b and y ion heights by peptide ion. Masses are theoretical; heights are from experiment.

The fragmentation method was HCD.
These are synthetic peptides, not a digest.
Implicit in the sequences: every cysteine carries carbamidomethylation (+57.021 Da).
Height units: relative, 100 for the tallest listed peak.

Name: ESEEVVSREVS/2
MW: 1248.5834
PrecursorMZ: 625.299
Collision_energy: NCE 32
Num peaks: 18
106.050 6 y1
205.118 3 y2
217.082 12 b2
346.124 14 b3
458.722 3 b8^2
475.167 9 b4
490.262 9 y4
523.243 1 b9^2
574.235 5 b5
577.294 57 y5
676.362 100 y6
775.431 53 y7
904.473 33 y8
916.437 5 b8
1033.516 14 y9
1045.480 16 b9
1120.548 5 y10
1144.548 1 b10

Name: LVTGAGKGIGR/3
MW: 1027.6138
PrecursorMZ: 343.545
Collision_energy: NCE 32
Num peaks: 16
175.119 12 y1
213.160 9 b2
232.140 11 y2
265.674 7 y5^2
294.185 21 y6^2
329.703 22 y7^2
345.224 7 y3
358.214 43 y8^2
402.246 100 y4
408.738 48 y9^2
458.272 5 y10^2
530.341 18 y5
587.362 60 y6
658.399 23 y7
715.421 41 y8
816.469 10 y9

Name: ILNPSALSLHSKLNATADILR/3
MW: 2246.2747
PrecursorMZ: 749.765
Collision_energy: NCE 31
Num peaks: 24
175.119 16 y1
227.175 56 b2
288.203 8 y2
341.218 24 b3
401.287 20 y3
587.351 8 y5
669.878 16 y12^2
688.399 16 y6
726.420 8 y13^2
759.436 28 y7
769.936 20 y14^2
826.478 16 y15^2
861.997 24 y16^2
873.479 24 y8
905.513 20 y17^2
954.039 100 y18^2
986.563 52 y9
1011.061 32 y19^2
1067.603 12 y20^2
1114.658 12 y10
1201.690 24 y11
1338.749 20 y12
1451.833 4 y13
1538.865 8 y14

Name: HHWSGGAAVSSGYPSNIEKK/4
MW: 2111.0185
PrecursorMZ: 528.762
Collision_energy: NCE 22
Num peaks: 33
147.113 3 y1
274.622 5 b4^2
275.125 5 b2
275.208 3 y2
331.643 8 b6^2
367.162 28 b7^2
402.680 38 b8^2
403.875 3 y11^3
408.235 15 y7^2
436.898 7 y12^3
452.215 18 b9^2
460.577 3 y13^3
489.766 2 y8^2
495.731 10 b10^2
518.277 10 y9^2
548.236 2 b4
561.793 18 y10^2
567.757 5 b12^2
605.309 100 y11^2
613.307 3 y18^3
649.289 2 b13^2
654.843 38 y12^2
655.978 2 b19^3
662.279 8 b6
690.362 27 y13^2
725.880 5 y14^2
733.316 15 b7
754.391 3 y15^2
782.902 10 y16^2
804.354 25 b8
815.462 20 y7
826.418 2 y17^2
903.422 3 b9

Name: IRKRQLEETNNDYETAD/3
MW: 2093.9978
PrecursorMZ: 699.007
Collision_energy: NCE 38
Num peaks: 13
134.045 8 y1
205.082 11 y2
270.192 1 b2
306.130 2 y3
462.791 3 b7^2
527.312 5 b8^2
577.836 2 b9^2
634.857 11 b10^2
691.879 11 b11^2
749.392 100 b12^2
830.924 12 b13^2
895.445 20 b14^2
945.969 2 b15^2

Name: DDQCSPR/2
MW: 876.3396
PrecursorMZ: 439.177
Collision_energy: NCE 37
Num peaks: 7
175.119 38 y1
231.061 29 b2
272.172 60 y2
359.120 5 b3
359.204 66 y3
519.234 100 y4
647.293 40 y5

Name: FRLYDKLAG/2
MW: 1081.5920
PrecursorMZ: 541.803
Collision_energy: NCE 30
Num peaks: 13
147.076 28 y2
260.160 12 y3
304.177 7 b2
388.255 6 y4
412.227 18 b6^2
417.261 5 b3
468.769 100 b7^2
504.287 83 b8^2
580.324 18 b4
666.346 2 y6
695.351 62 b5
823.446 77 b6
936.530 15 b7

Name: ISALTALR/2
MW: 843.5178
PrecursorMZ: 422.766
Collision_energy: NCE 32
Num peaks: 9
175.119 14 y1
201.123 16 b2
272.160 4 b3
288.203 2 y2
359.240 8 y3
460.288 37 y4
573.372 28 y5
644.409 66 y6
731.441 100 y7

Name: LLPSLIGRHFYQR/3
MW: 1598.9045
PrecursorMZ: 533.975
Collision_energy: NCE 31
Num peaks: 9
175.119 2 y1
227.175 6 b2
482.249 4 y7^2
538.791 7 y8^2
595.333 13 y9^2
638.849 28 y10^2
687.375 100 y11^2
743.917 2 y12^2
750.368 1 y5

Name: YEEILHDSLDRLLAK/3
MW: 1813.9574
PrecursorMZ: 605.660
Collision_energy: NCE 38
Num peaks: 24
147.113 33 y1
218.150 24 y2
293.113 82 b2
300.713 3 y5^2
331.234 7 y3
422.156 41 b3
444.318 5 y4
458.285 7 y8^2
515.798 7 y9^2
535.240 6 b4
584.328 100 y10^2
600.419 31 y5
640.870 41 y11^2
686.331 7 b11^2
697.412 16 y12^2
715.446 14 y6
742.873 3 b12^2
761.933 21 y13^2
826.454 15 y14^2
828.530 10 y7
915.562 64 y8
1030.589 85 y9
1167.648 43 y10
1280.732 12 y11

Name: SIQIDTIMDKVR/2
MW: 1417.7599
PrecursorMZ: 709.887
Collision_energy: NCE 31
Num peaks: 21
175.119 19 y1
201.123 41 b2
274.187 6 y2
329.182 82 b3
402.282 23 y3
431.744 6 y7^2
442.266 7 b4
489.258 4 y8^2
517.309 14 y4
545.800 11 y9^2
557.293 7 b5
609.829 57 y10^2
648.350 34 y5
658.341 6 b6
666.371 6 y11^2
761.434 19 y6
862.482 43 y7
977.508 100 y8
1090.593 73 y9
1218.651 32 y10
1244.656 2 b11

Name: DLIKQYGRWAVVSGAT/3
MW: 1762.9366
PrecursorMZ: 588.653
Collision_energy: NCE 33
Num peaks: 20
120.066 100 y1
191.103 11 y2
229.118 54 b2
335.156 3 y4
342.202 17 b3
470.297 1 b4
487.775 4 b8^2
580.814 3 b9^2
598.356 7 b5
616.333 47 b10^2
665.867 72 b11^2
715.401 22 b12^2
758.917 7 b13^2
761.419 3 b6
787.428 20 b14^2
822.946 5 b15^2
974.542 3 b8
1003.532 2 y10
1231.658 3 b10
1330.727 5 b11

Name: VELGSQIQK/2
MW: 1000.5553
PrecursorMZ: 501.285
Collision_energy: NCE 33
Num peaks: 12
147.113 18 y1
229.118 89 b2
275.171 21 y2
342.202 2 b3
387.229 3 y7^2
388.255 17 y3
516.314 8 y4
603.346 15 y5
614.314 1 b6
660.367 73 y6
773.452 100 y7
902.494 25 y8